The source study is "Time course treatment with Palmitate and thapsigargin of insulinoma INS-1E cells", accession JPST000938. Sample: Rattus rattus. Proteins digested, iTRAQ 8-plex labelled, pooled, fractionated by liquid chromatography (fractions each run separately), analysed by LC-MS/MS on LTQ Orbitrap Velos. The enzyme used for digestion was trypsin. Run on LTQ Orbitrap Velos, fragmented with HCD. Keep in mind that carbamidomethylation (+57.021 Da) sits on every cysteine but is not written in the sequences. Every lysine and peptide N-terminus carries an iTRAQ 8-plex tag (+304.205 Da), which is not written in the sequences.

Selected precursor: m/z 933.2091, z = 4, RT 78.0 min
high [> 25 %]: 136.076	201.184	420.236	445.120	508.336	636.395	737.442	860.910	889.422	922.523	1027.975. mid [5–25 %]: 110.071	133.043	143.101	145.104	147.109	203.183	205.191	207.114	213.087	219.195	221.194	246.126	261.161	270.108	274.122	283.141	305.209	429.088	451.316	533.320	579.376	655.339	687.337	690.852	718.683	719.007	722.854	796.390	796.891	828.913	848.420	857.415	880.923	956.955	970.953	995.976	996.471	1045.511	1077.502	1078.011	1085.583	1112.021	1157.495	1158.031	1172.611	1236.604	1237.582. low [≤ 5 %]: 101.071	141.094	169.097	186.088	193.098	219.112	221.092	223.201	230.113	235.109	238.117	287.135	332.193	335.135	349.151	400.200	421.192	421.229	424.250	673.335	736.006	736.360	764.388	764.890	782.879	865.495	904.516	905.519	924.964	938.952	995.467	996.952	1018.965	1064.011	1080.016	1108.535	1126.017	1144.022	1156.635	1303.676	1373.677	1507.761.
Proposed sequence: DIGEEM[+15.9949]LQHAFEGYNVCIFAYGQTGAGK, 0.99
Formula: C151[13C]14H249N41[15N]2O51S2 | Monoisotopic mass: 3728.8064 Da | Intensity explained: 63% | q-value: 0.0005 | From protein: Kinesin-like protein KIF1A (Kif1a, F1M4A4) | Measured neutral mass: 3728.807 Da
Annotation:
* 451.316 = y1
* 508.336 = y2
* 579.376 = y3
* 636.395 = y4
* 737.442 = y5
* 865.495 = y6
* 922.523 = y7
* 1085.583 = y8
* 1156.635 = y9
* 1303.676 = y10
* 420.236 = b1
* 533.320 = b2
* 848.420 = b5
* 995.467 = b6
* 1108.535 = b7
* 1236.604 = b8
* 1373.677 = b9
* 687.337 = b9++
* 722.854 = b10++
* 796.390 = b11++
* 860.910 = b12++
* 889.422 = b13++
* 970.953 = b14++
* 1027.975 = b15++
* 1077.502 = b16++
* 1157.495 = b17++
* 424.250 = y6-H2O++
* 904.516 = y7-H2O
* 1172.611 = b8-CH4SO
* 880.923 = b13-NH3++
* 1018.965 = b15-H2O++
* 186.088 = GQ internal
* 193.098 = GY-CO internal
* 207.114 = AY-CO internal
* 219.112 = AF internal
* 221.092 = GY internal
* 230.113 = QT internal
* 235.109 = AY internal
* 246.126 = CI-CO internal
* 261.161 = IF internal
* 274.122 = CI internal
* 287.135 = GQT internal
* 332.193 = IFA internal
* 335.135 = GYN internal
* 349.151 = YGQ internal
* 421.192 = CIF internal
* 101.071 = imm. Q
* 110.071 = imm. H
* 133.043 = imm. C(cam)
* 136.076 = imm. Y
* 305.209 = cleaved tag
* 796.891 = b11++ iso1
* 905.519 = y7-H2O iso1
* 1078.011 = b16++ iso1